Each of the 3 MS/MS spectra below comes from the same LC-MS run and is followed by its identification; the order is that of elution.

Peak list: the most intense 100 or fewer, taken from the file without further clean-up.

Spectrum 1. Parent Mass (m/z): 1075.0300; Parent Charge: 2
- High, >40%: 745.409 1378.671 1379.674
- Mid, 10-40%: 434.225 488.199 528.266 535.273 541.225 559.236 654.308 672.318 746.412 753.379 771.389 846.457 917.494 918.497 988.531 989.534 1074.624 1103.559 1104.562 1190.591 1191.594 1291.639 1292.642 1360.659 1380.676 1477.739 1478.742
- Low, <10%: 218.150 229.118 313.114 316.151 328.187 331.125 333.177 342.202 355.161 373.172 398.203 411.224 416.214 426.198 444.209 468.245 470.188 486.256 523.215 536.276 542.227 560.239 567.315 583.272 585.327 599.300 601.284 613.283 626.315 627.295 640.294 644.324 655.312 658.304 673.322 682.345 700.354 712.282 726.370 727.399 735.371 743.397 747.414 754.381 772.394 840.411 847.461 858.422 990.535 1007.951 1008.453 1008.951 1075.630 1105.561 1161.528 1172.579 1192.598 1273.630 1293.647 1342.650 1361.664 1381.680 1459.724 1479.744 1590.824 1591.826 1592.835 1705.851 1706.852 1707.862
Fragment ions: y2 +AK at 218.150; y3 +D at 333.177; y4 +T at 434.225; y5 +T at 535.273; y7 +PL at 745.409; y8 +T at 846.457; y9 +A at 917.494; y10 +A at 988.531; y11 +N[Deamidated] at 1103.559; y12 +S at 1190.591; y13 +T at 1291.639; y14 +S at 1378.671; y15 +V at 1477.739; y16 +L at 1590.824; y17 +D at 1705.851; b4 at 331.125; b5 +L at 444.209; b6 +D at 559.236; b7 +L at 672.318; b8 +V at 771.389; b9 +S at 858.422; b12 +TSN[Deamidated] at 1161.528; y3-NH3 at 316.151; y4-H2O at 416.214; y7-H2O at 727.399; y12-H2O at 1172.579; y13-H2O at 1273.630; y14-H2O at 1360.659; y15-H2O at 1459.724; b4-H2O at 313.114; b5-H2O at 426.198; b6-H2O at 541.225; b7-H2O at 654.308; b8-H2O at 753.379; b9-H2O at 840.411; a7 at 644.324; a8 at 743.397; int. LD at 229.118; int. DLV at 328.187; int. LDL at 342.202; int. DGSL at 373.172; int. PLTTD at 528.266; int. PLTTDA at 599.300; y5 M+1 at 536.276; b6-H2O M+1 at 542.227; b6 M+1 at 560.239; b7-H2O M+1 at 655.312; b7 M+1 at 673.322; y7 M+1 at 746.412; y7 M+2 at 747.414; b8-H2O M+1 at 754.381; b8 M+1 at 772.394; y8 M+1 at 847.461; y9 M+1 at 918.497; y10 M+1 at 989.534; y10 M+2 at 990.535; y11 M+1 at 1104.562; y11 M+2 at 1105.561; y12 M+1 at 1191.594; y12 M+2 at 1192.598; y13 M+1 at 1292.642; y13 M+2 at 1293.647; y14-H2O M+1 at 1361.664; y14 M+1 at 1379.674; y14 M+2 at 1380.676; y14 M+3 at 1381.680; y15 M+1 at 1478.742; y15 M+2 at 1479.744; y16 M+1 at 1591.826; y16 M+2 at 1592.835; y17 M+1 at 1706.852; y17 M+2 at 1707.862
Top candidate: ADGSLDLVSTSN[Deamidated]AATPLTTDAK
How sure: 99%
Theoretical neutral mass: 2148.0434 Da
Protein's organism: Cupriavidus necator
Stretches of unproven order: A1-S4, P16-L17, A21-K22

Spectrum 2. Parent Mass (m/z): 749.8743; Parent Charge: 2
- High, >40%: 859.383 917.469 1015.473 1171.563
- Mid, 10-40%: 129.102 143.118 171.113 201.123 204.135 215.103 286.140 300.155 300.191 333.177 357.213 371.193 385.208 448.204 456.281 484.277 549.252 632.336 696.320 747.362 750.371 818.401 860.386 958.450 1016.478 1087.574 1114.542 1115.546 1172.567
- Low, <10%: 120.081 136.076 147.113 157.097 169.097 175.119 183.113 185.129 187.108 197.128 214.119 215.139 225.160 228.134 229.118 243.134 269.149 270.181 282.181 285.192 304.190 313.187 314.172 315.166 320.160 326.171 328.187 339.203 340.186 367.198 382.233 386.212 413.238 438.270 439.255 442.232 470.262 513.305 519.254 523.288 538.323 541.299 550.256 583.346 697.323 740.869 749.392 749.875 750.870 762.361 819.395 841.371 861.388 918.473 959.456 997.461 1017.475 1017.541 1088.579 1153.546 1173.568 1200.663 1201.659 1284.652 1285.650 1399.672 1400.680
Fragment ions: y1 +K at 147.113; y2 +G at 204.135; y3 +E at 333.177; y4 +D at 448.204; y5 +T at 549.252; y6 +F at 696.320; y7 +Y at 859.383; y8 +V at 958.450; y9 +G at 1015.473; y10 +V at 1114.542; y11 +G at 1171.563; y12 +L at 1284.652; y13 +N[Deamidated] at 1399.672; b2 +VN[Deamidated] at 215.103; b3 +L at 328.187; b4 +G at 385.208; b5 +V at 484.277; b6 +G at 541.299; y1-H2O at 129.102; y3-H2O at 315.166; y7-H2O at 841.371; y9-H2O at 997.461; y11-H2O at 1153.546; b4-H2O at 367.198; b6-H2O at 523.288; a2 at 187.108; a3 at 300.191; a4 at 357.213; a5 at 456.281; a6 at 513.305; precursor-H2O²⁺ at 740.869; precursor²⁺ at 749.875; int. LG-CO at 143.118; int. GV at 157.097; int. LG at 171.113; int. N[Deamidated]L-CO at 201.123; int. GVG at 214.119; int. N[Deamidated]L at 229.118; int. LGV at 270.181; int. N[Deamidated]LG at 286.140; int. GVGV at 313.187; int. GVY at 320.160; imm(F) at 120.081; imm(Y) at 136.076; b4 M+1 at 386.212; y5 M+1 at 550.256; y6 M+1 at 697.323; precursor²⁺ M+1 at 750.371; precursor²⁺ M+2 at 750.870; y7 M+1 at 860.386; y7 M+2 at 861.388; y8 M+1 at 959.456; y9 M+1 at 1016.478; y9 M+2 at 1017.475; y10 M+1 at 1115.546; y11 M+1 at 1172.567; y11 M+2 at 1173.568; y12 M+1 at 1285.650; y13 M+1 at 1400.680
Top candidate: VN[Deamidated]LGVGVYFTDEGK
How sure: 99%
Theoretical neutral mass: 1497.7351 Da
Protein's organism: Cupriavidus necator
Stretches of unproven order: none

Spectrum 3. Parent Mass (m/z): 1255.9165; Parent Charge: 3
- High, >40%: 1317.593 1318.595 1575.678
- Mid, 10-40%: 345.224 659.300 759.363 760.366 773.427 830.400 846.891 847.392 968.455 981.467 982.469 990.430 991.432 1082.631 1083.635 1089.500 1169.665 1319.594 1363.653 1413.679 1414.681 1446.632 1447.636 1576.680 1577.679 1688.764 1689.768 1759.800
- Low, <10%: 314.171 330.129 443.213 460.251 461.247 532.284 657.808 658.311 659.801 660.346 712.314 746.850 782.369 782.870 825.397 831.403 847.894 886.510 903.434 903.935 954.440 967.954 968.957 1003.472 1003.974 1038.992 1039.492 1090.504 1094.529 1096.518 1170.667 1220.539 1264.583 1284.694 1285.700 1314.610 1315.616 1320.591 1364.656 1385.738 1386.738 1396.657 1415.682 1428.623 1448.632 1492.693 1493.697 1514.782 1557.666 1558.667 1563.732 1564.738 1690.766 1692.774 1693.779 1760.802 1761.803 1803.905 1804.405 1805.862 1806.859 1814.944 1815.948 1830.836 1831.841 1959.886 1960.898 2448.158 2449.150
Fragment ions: y3 +LGR at 345.224; y4 +D at 460.251; y7 +PSD at 759.363; y8 +A at 830.400; y9 +C[Carbamidomethyl] at 990.430; y10 +V at 1089.500; y11 +M at 1220.539; y12 +P at 1317.593; y12²⁺ at 659.300; y13 +E at 1446.632; y14 +E at 1575.678; y15 +I at 1688.764; y16 +A at 1759.800; y17 +A at 1830.836; y18 +E at 1959.886; b9 at 981.467; b12 +PDA at 1264.583; b13 +V at 1363.653; b14 +E at 1492.693; b14²⁺ at 746.850; b15 +A at 1563.732; b15²⁺ at 782.369; b16 +E at 1692.774; b16²⁺ at 846.891; b17 +I at 1805.862; b17²⁺ at 903.434; b18²⁺ +E at 967.954; b19²⁺ +A at 1003.472; b20²⁺ +A at 1038.992; b23 +IEE at 2448.158; y13-H2O at 1428.623; y14-H2O at 1557.666; int. AEI at 314.171; int. EAE at 330.129; int. EAEI at 443.213; y12²⁺ M+1 at 659.801; y7 M+1 at 760.366; b15²⁺ M+1 at 782.870; y8 M+1 at 831.403; b16²⁺ M+1 at 847.392; b16²⁺ M+2 at 847.894; b17²⁺ M+1 at 903.935; b18²⁺ M+1 at 968.455; b18²⁺ M+2 at 968.957; b9 M+1 at 982.469; y9 M+1 at 991.432; b19²⁺ M+1 at 1003.974; b20²⁺ M+1 at 1039.492; y10 M+1 at 1090.504; y12 M+1 at 1318.595; y12 M+2 at 1319.594; y12 M+3 at 1320.591; b13 M+1 at 1364.656; y13 M+1 at 1447.636; y13 M+2 at 1448.632; b14 M+1 at 1493.697; y14-H2O M+1 at 1558.667; b15 M+1 at 1564.738; y14 M+1 at 1576.680; y14 M+2 at 1577.679; y15 M+1 at 1689.768; y15 M+2 at 1690.766; b16 M+1 at 1693.779; y16 M+1 at 1760.802; y16 M+2 at 1761.803; b17 M+1 at 1806.859; y17 M+1 at 1831.841; y18 M+1 at 1960.898; b23 M+1 at 2449.150
Top candidate: FFSADGDKLPDAVEAEIEAAIEEPMVC[Carbamidomethyl]APSDDLGR selected as M+1
How sure: 99%
Theoretical neutral mass: 3763.7233 Da
Protein's organism: Cupriavidus necator
Stretches of unproven order: F1-L9, P10-A12, P29-D31, L33-R35

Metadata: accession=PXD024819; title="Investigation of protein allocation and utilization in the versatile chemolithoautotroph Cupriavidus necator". The origin of the sample is Cupriavidus necator H16. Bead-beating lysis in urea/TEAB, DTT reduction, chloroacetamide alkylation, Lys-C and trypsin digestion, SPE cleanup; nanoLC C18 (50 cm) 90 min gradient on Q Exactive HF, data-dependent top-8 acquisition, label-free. Proteins were cut into peptides with trypsin. Mass spectrometer Q Exactive HF, fragmentation HCD.